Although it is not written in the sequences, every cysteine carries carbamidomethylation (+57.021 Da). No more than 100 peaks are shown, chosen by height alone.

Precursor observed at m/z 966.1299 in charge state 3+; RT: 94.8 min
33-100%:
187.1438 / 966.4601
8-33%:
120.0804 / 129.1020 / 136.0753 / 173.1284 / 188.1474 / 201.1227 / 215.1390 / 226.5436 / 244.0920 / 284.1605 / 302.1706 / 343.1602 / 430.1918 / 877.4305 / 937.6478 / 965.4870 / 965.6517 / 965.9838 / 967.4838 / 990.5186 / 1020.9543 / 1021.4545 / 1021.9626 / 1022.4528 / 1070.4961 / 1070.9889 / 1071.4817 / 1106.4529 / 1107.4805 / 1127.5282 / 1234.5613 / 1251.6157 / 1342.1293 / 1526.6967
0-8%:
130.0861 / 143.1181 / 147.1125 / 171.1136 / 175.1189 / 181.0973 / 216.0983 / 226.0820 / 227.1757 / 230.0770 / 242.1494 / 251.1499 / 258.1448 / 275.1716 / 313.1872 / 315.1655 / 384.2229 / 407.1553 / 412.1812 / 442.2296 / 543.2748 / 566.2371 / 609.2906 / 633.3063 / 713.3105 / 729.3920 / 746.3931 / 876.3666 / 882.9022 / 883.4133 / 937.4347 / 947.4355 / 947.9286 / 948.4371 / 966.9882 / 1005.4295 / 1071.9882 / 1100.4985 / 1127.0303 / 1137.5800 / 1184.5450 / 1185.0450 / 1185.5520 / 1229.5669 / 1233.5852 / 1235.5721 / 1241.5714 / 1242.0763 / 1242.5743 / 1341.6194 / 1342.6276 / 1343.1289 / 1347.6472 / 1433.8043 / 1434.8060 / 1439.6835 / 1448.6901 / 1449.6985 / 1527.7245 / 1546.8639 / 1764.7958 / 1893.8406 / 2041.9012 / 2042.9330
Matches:
1. TISLNDIVFENSDTLKTEYFCMQK (confidence 99%)
PTMs: only the fixed ones; Molecular formula: C127H198N30O43S2; Theoretical neutral mass: 2895.3670 Da; Share of listed intensity explained: 62%; Backbone bonds with an ion: 19 of 23; Source protein: Phosphomannose isomerase (Ferpe_1518, H9UDJ3); Taxon: Fervidobacterium pennivorans; Order taken from the database: T1-I2, N11-D13, C21-M22
Identified fragments:
120.0804	imm F
129.1020	y1-H2O
130.0861	y1-NH3
136.0753	imm Y
147.1125	y1
173.1284	int(IS-CO)
187.1438	a2
188.1474	a2 isotope
201.1227	int(IS)
215.1390	b2
216.0983	int(EN-CO)
226.0820	int(EN-H2O)
230.0770	int(ND)
244.0920	int(EN)
258.1448	y2-NH3
275.1716	y2
284.1605	b3-H2O
302.1706	b3
315.1655	int(SLN)
343.1602	int(LND)
430.1918	int(SLND)
442.2296	int(NDIV)
566.2371	y4
713.3105	y5
876.3666	y6
882.9022	y14^2
947.4355	y15^2
1005.4295	y7
1020.9543	y16^2
1021.4545	y16^2 isotope
1021.9626	y16^2 2nd isotope
1070.4961	y17^2
1070.9889	y17^2 isotope
1071.4817	y17^2 2nd isotope
1071.9882	y17^2 3rd isotope
1106.4529	y8
1127.0303	y18^2
1127.5282	y18^2 isotope
1184.5450	y19^2
1185.0450	y19^2 isotope
1185.5520	y19^2 2nd isotope
1234.5613	y9
1235.5721	y9 isotope
1241.5714	y20^2
1242.0763	y20^2 isotope
1242.5743	y20^2 2nd isotope
1341.6194	y22^2
1342.1293	y22^2 isotope
1342.6276	y22^2 2nd isotope
1343.1289	y22^2 3rd isotope
1347.6472	y10
1448.6901	b13
1449.6985	b13 isotope
1764.7958	y14
1893.8406	y15

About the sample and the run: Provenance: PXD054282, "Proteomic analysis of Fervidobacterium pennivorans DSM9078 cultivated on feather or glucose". The analysed material came from Fervidobacterium pennivorans DSM 9078. The sample: strain: DSM 9078; genome: CP003260. Protease for the digest: trypsin. Tandem mass spectra were obtained on Orbitrap Exploris 480.